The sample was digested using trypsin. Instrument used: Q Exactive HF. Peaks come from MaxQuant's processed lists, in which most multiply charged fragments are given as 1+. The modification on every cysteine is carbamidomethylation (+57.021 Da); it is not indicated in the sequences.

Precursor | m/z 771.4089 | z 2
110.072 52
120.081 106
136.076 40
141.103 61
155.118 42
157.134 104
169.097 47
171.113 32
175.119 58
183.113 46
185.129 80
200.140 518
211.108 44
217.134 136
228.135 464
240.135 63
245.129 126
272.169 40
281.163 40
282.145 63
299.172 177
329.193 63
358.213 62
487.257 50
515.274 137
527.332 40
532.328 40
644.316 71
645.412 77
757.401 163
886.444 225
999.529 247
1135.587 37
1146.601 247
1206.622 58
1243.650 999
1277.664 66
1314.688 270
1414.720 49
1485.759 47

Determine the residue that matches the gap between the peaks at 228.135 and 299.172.
The peaks are 71.037 apart, matching alanine (A) with residue mass 71.037.

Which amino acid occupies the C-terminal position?
Arginine, R.

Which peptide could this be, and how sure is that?
NIAPFLELEWGPR - 0.99

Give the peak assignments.
m/z 1243.650: y_10+
m/z 200.140: a_2+
m/z 228.135: b_2+
m/z 1314.688: y_11+
m/z 1146.601: y_9+
m/z 999.529: y_8+
m/z 886.444: y_7+
m/z 299.172: b_3+
m/z 757.401: y_6+
m/z 515.274: y_4+
m/z 217.134: int. PF-CO
m/z 245.129: int. PF
m/z 120.081: immonium F
m/z 157.134: int. IA-CO
m/z 185.129: int. IA
m/z 644.316: y_5+
m/z 329.193: y_3+
m/z 282.145: b_3-NH3+
m/z 358.213: int. PFL
m/z 141.103: int. AP-CO
m/z 175.119: y_1+
m/z 487.257: int. PFLE
m/z 169.097: int. AP
m/z 211.108: b_2-NH3+
m/z 281.163: b_3-H2O+